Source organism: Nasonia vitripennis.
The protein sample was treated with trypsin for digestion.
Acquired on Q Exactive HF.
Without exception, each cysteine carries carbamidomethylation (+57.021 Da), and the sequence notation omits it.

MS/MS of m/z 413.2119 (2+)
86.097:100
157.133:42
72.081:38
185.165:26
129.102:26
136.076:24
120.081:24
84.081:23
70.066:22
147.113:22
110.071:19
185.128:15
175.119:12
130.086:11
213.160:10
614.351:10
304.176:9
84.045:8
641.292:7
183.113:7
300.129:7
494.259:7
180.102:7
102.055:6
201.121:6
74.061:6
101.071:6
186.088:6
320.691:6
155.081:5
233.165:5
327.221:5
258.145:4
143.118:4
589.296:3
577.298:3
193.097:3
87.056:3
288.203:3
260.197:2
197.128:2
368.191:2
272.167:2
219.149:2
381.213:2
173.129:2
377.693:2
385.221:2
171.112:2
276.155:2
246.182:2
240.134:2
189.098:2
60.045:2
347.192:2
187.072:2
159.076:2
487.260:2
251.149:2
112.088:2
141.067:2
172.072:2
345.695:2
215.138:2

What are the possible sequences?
{"ALM(+15.99)FAEK": "99%"}

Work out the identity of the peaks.
Imm-E-H2O	84.045
Imm-K-NH3	84.081
Imm-L/I	86.097
Imm-E	102.055
Imm-F	120.081
y1-H2O	129.102
y1-NH3	130.086
y1	147.113
a2	157.133
b2	185.128
y2-H2O	258.145
y2	276.155
y6-CH4SO++	345.695
y3	347.192
y6++	377.693
precursor-CH4SO++	381.213
y4	494.259
y5-CH4SO	577.298
y5	641.292

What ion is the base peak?
The peak at m/z 86.097 is assigned to Imm-L/I, which represents the immonium ion of leucine or isoleucine.

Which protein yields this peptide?
Methionine--tRNA ligase, cytoplasmic (100118578, A0A7M7LKN2), residues 655 to 661.